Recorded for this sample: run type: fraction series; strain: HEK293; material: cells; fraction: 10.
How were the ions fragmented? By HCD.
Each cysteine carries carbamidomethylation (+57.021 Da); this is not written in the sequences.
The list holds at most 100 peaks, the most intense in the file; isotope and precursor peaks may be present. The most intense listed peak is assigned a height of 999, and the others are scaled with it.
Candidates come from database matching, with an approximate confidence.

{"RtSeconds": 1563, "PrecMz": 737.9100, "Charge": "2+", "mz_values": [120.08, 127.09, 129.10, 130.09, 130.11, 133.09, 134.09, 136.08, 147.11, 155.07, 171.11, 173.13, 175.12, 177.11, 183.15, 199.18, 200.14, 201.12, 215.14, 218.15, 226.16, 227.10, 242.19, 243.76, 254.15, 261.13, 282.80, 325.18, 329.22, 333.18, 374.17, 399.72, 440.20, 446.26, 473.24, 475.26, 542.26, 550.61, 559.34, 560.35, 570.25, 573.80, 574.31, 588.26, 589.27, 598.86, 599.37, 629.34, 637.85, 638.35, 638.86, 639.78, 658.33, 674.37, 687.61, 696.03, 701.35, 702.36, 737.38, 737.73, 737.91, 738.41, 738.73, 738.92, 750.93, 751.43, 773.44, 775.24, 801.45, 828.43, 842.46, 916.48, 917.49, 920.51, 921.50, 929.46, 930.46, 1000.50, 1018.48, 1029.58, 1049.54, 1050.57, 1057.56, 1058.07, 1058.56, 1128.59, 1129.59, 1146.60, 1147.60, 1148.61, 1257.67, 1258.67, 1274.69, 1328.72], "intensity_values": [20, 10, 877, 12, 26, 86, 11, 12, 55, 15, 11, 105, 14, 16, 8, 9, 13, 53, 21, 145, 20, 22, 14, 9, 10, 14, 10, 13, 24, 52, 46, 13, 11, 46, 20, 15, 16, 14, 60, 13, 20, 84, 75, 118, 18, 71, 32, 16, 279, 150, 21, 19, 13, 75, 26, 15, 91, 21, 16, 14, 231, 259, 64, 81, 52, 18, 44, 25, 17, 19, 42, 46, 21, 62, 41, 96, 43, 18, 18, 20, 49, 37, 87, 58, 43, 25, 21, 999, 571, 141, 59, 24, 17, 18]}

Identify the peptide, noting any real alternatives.
SLKPEFVDIIN[Deamidated]AK [secure, 99%]

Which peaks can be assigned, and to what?
y(10) at 1146.60 | y(1)-H2O at 129.10 | y(10) M+1 at 1147.60 | y(11)(2+) at 637.85 | precursor(2+) M+1 at 738.41 | precursor(2+) at 737.91 | y(11)(2+) M+1 at 638.35 | y(2) at 218.15 | y(10) M+2 at 1148.61 | PEFVD internal at 588.26 | a(2) at 173.13 | PEFVDI internal at 701.35 | y(10)(2+) at 573.80 | precursor(2+) M+2 at 738.92 | y(6) at 674.37 | y(10)(2+) M+1 at 574.31 | y(8) at 920.51 | y(5) at 559.34 | b(11) at 1257.67 | y(1) at 147.11 | b(2) at 201.12 | y(3) at 333.18 | y(9) at 1049.54 | y(4) at 446.26 | b(8) at 916.48 | PEF internal at 374.17 | y(7) at 773.44 | y(8) M+1 at 921.50 | y(1)-H2O M+1 at 130.11 | y(10)-H2O at 1128.59 | b(11) M+1 at 1258.67 | b(3) at 329.22 | PE internal at 227.10 | y(11)(2+) M+2 at 638.86 | y(10)-H2O M+1 at 1129.59 | PEFVDI internal M+1 at 702.36 | immonium F at 120.08 | KP internal at 226.16 | b(12) at 1328.72 | PEFVD internal M+1 at 589.27 | y(11) at 1274.69 | b(7) at 801.45 | b(11)(2+) at 629.34 | FVDI internal at 475.26 | LK internal at 242.19 | y(2)-H2O at 200.14 | y(5) M+1 at 560.35 | y(1)-NH3 at 130.09

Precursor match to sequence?
Using the theoretical m/z of 737.9112, one obtains an error of -1.7 ppm.

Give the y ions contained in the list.
y1, y2, y3, y4, y5, y6, y7, y8, y9, y10 and y11.